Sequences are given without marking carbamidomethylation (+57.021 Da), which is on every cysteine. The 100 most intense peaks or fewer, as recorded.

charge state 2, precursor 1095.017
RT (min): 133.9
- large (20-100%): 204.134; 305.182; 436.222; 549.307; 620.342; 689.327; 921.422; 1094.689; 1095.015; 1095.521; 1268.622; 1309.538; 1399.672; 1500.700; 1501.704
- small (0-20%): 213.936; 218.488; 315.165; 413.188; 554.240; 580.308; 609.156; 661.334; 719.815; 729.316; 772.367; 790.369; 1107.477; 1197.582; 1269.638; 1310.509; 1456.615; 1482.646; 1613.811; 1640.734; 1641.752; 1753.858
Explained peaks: 204.134 = y2+; 305.182 = y3+; 315.165 = b3+; 436.222 = y4+; 549.307 = y5+; 554.240 = b10++; 620.342 = y6+; 661.334 = a6+; 689.327 = b6+; 719.815 = b13-H2O++; 772.367 = b7-H2O+; 790.369 = b7+; 921.422 = b8+; 1095.015 = prec++; 1095.521 = prec++ M+1; 1107.477 = b10+; 1197.582 = y11+; 1268.622 = y12+; 1309.538 = b12+; 1399.672 = y13+; 1456.615 = b13+; 1500.700 = y14+; 1501.704 = y14+ M+1; 1613.811 = y15+; 1640.734 = b15+
Likeliest peptide: KADCTITMADSDFLALMTGK (0.99)
Modified residues: only the fixed ones
Monoisotopic mass: 2188.0214 Da
Protein: Sterol carrier protein 2 (SCP2, P22307)
Residues: 492-511
Species: Homo sapiens
Measured neutral mass: 2188.019 Da
Order not fixed by the main ion series: K1-D3, C4-T5, S11-D12, G19-K20

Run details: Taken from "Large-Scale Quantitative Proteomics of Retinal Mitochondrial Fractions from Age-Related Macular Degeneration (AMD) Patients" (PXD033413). The biological source of the sample is Homo sapiens. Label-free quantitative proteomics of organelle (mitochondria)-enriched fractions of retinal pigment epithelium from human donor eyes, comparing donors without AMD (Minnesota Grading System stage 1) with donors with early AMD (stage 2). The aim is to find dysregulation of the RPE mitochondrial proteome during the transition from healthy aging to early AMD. The sample: material: retinal pigment epithelium, organelle-enriched fraction; clinical group: early AMD (Minnesota Grading System stage 2). The protease used was trypsin. The data come from Orbitrap Fusion Lumos.